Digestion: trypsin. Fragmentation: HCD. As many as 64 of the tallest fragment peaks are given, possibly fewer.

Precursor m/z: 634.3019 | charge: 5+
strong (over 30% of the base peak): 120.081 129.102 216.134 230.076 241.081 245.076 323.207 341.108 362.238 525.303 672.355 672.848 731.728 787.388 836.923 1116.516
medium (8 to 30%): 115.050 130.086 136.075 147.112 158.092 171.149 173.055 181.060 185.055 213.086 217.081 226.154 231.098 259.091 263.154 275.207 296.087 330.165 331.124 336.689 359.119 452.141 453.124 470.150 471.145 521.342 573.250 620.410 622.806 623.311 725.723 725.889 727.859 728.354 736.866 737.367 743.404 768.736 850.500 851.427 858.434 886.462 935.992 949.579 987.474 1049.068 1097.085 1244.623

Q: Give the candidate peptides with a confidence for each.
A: GGDEEENDEPPKVVVTEVKEEDAFYSKK [0.99]

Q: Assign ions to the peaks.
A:
ion	m/z
y1	147.11
y2	275.21
y3	362.24
y4	525.30
y4++	263.15
y5++	336.69
y6	743.40
y7	858.43
y8	987.47
y9	1116.52
y10	1244.62
y10++	622.81
y12++	736.87
y13++	787.39
y14++	836.92
y15++	886.46
y16++	935.99
y19++	1097.09
y19+++	731.73
b2	115.05
b3	230.08
b4	359.12
y1-H2O	129.10
y1-NH3	130.09
y12-H2O++	727.86
y12-NH3++	728.35
b4-H2O	341.11
b5-H2O	470.15
a4	331.12
internal-GD	173.06
internal-TE-H2O	213.09
internal-SK	216.13
internal-DE-CO	217.08
internal-PK	226.15
internal-TE	231.10
internal-EE-H2O	241.08
internal-DE	245.08
internal-EE	259.09
internal-PPK	323.21
internal-VTE	330.17
internal-PPKVV	521.34
internal-PPKVVV	620.41
F immonium	120.08
Y immonium	136.08
y10++ iso1	623.31
y12++ iso1	737.37

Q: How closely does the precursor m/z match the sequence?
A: Referenced to the computed m/z of 634.3039, the error is -3.1 ppm.